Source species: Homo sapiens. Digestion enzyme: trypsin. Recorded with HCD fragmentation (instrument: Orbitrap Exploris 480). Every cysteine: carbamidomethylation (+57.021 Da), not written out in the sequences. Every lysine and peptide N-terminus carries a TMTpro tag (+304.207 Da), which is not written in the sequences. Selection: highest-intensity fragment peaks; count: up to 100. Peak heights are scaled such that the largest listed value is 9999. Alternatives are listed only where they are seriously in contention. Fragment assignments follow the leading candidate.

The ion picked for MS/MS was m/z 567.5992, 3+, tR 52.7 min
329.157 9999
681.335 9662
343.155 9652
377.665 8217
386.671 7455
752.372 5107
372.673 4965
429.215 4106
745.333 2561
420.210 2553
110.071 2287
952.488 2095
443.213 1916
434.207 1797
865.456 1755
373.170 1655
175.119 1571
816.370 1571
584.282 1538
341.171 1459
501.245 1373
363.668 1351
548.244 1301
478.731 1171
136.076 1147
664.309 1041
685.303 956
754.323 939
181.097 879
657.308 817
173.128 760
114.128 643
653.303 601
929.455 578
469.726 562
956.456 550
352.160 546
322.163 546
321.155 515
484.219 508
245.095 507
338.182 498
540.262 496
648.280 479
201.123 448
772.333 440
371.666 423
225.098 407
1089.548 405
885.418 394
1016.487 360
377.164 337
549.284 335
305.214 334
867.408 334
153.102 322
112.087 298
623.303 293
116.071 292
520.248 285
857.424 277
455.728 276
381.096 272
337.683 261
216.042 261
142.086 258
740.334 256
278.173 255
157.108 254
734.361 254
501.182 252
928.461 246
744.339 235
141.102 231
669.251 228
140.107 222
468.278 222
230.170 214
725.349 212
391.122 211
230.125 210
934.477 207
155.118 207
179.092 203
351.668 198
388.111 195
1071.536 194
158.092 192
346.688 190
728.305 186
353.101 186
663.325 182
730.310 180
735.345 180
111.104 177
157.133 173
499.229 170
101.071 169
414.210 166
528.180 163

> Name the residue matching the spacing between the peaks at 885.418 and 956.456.
The difference is 71.038, which corresponds to alanine (A), residue mass 71.037.

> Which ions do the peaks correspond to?
110.071: Imm-H
112.087: Imm-R-NH3
136.076: Imm-Y
157.108: y1-H2O
158.092: y1-NH3
173.128: int SL-CO
175.119: y1
201.123: int SL
216.042: Imm-Y(ph)
225.098: int HS
245.095: int PM[Oxidation]
305.214: intact tag
321.155: y2-NH3
338.182: y2
341.171: y5-CH4SO++
343.155: b2++
373.170: y5++
377.665: b3-H2O++
386.671: b3++
429.215: int LAPM[Oxidation]
434.207: b4-H2O++
443.213: b4++
469.726: b5-H2O++
478.731: b5++
484.219: y3-NH3
501.245: y3
520.248: a1
548.244: b1
584.282: y4-CH4SO
648.280: y4
657.308: a2
681.335: y5-CH4SO
685.303: b2
728.305: y5-NH3
744.339: a3
745.333: y5
752.372: y6-CH4SO
754.323: b3-H2O
772.333: b3
816.370: y6
857.424: a4
865.456: y7-CH4SO
867.408: b4-H2O
885.418: b4
928.461: a5
929.455: y7
952.488: y8-CH4SO
956.456: b5
1016.487: y8
1089.548: y9-CH4SO

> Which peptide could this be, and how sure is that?
#1 Y[Phospho]HSLAPM[Oxidation]YYR - 99%

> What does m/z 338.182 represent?
You are looking at y2 at m/z 338.182, which corresponds to the last 2 residues (YR), charge 1+.